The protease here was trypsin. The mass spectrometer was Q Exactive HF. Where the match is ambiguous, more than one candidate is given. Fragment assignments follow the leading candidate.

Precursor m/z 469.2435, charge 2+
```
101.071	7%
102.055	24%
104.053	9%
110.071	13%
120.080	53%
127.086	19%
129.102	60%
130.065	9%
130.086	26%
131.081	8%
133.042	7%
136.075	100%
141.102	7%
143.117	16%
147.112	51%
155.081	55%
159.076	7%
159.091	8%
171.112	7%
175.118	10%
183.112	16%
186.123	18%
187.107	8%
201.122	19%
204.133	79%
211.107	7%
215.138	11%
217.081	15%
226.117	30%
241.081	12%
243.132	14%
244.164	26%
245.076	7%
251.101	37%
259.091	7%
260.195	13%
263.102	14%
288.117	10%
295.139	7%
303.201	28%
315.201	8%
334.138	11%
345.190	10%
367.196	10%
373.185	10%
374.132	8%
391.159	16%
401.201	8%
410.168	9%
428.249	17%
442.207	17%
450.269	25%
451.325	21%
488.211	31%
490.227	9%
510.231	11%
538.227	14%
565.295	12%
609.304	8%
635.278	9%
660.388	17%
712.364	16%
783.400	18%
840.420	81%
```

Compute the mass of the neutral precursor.
Mass (neutral) 936.472 Da, computed as (m/z − 1.00728) × 2.

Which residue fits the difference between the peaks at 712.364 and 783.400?
The distance between the peaks is 71.036, which fits the residue mass of alanine (A), 71.037.

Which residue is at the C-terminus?
Lysine, K.

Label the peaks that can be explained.
y1 +K at 147.112, y2 +G at 204.133, y3 +V at 303.201, y4 +F at 450.269, y5 +D at 565.295, y6 +F at 712.364, y7 +A at 783.400, y8 +G at 840.420, b2 +PG at 155.081, b3 +A at 226.117, b4 +F at 373.185, b5 +D at 488.211, b6 +F at 635.278, y1-H2O at 129.102, y1-NH3 at 130.086, y2-H2O at 186.123, y2-NH3 at 187.107, a2 at 127.086, a4 at 345.190, internal FD at 263.102, internal AFD at 334.138, internal GAFD at 391.159, internal FDF at 410.168, immonium F at 120.080

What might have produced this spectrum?
#1 PGAFDFVGK (confidence 0.99)